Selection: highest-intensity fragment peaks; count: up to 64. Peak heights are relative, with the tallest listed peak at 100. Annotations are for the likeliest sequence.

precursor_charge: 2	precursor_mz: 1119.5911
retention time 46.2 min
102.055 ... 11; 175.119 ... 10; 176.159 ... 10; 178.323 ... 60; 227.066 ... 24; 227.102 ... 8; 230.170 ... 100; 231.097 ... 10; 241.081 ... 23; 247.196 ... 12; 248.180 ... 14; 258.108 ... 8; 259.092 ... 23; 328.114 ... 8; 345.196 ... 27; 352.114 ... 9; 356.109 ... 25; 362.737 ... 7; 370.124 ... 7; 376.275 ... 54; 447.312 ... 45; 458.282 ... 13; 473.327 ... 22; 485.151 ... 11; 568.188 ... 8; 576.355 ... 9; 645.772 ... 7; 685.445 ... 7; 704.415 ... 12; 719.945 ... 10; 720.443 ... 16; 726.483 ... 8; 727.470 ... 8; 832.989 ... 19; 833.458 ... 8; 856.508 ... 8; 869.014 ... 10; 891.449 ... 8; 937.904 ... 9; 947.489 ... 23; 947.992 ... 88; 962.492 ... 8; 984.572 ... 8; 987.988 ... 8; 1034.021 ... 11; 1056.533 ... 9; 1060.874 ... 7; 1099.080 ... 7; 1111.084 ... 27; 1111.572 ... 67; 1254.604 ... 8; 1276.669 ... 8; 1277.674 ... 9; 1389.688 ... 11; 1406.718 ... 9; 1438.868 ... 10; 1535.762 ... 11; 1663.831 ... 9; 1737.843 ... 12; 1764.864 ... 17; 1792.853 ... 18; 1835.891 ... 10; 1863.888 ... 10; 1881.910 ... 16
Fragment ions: y1 +K(tmt) at 376.275; y2 +A at 447.312; y3 +E at 576.355; y4 +Q at 704.415; y5 +E at 833.458; y6 +E at 962.492; y8 +YE at 1254.604; y13(2+) at 947.489; b1 +(tmt)-D at 345.196; b2 +L at 458.282; b4 +LR at 727.470; b5 +E at 856.508; b6 +Q at 984.572; b8 +YE at 1276.669; immonium E at 102.055; whole tag at 230.170; b8+i at 1277.674
Best hit: (tmt)-DLLREQYEEEQEAK(tmt)
Match confidence: confident
Close rivals: n/a
Theoretical neutral mass: 2237.1581 Da; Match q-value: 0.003; Termini: one end was not made by the enzyme; Residues the ladder does not order: L3-R4, Y7-E8

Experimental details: The biological material was derived from Mus musculus. Sample conditions: strain: C57BL/6J; material: quadriceps muscle; extract: TiO2 phosphopeptide enrichment (acetyl-lysine flow-through); sex: female; mixed groups: young, aged, aged + Corylin, pooled reference. Peptides were generated by digestion with trypsin. Spectrometer: Orbitrap Fusion Lumos.